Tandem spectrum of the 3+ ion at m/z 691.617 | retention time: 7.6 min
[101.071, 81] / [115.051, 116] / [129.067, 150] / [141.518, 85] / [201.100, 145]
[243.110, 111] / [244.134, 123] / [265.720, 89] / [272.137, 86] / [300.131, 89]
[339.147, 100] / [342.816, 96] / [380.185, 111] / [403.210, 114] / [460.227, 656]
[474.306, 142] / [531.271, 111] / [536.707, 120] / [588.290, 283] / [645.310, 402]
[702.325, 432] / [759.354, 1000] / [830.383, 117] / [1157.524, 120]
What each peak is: 403.210 is y4 | 460.227 is y5 +G | 531.271 is y6 +A | 588.290 is y7 +G | 645.310 is y8 +G | 702.325 is y9 +G | 759.354 is y10 +G | 380.185 is y10++ | 830.383 is y11 +A | 129.067 is b2 +AG | 243.110 is b3 +N | 339.147 is b4-H2O | 101.071 is a2 | 115.051 is int GG | 300.131 is int AGGN
Best match: AGNNEEGGDGGGGGGGAGGGGAGGNGR - 90%
PTMs: none
Chemical formula: C75H117N33O37
Monoisotopic mass: 2071.8288 Da
Intensity explained: 79%
Taxon: Marchantia polymorpha

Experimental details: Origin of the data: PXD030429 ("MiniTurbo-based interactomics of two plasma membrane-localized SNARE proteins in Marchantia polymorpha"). The sample was taken from Marchantia polymorpha. Proteins were proteolysed with trypsin. Spectra from Q Exactive, fragmentation method HCD.